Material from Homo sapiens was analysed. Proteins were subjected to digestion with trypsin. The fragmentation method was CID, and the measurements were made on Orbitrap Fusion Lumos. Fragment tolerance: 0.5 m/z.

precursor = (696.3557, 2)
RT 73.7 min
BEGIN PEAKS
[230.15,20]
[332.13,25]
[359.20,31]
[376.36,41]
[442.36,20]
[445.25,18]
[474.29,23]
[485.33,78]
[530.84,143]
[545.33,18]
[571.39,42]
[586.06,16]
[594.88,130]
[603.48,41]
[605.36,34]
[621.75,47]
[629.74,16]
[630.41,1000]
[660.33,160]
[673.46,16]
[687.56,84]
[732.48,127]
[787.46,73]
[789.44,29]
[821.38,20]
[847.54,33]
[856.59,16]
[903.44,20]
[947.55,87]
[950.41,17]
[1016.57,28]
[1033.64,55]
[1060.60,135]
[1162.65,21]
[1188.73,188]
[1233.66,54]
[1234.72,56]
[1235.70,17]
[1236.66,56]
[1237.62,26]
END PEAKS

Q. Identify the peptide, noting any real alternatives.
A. [+229.1629]-LVESEC[+57.0215]LQAN - 0.99

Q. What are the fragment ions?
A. {"332.13": "y3", "442.36": "b2", "445.25": "y4", "571.39": "b3", "605.36": "y5", "630.41": "a4", "687.56": "precursor-18(2+)", "787.46": "b5", "821.38": "y7", "947.55": "b6", "1060.60": "b7", "1188.73": "b8"}

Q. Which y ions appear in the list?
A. y3, y4, y5 and y7.

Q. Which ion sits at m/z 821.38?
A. Identity of m/z 821.38: y7 - the last 7 residues (SECLQAN), charge 1+.

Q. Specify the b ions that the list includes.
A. b2, b3, b5, b6, b7 and b8.

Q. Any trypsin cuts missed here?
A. Missed sites: 0.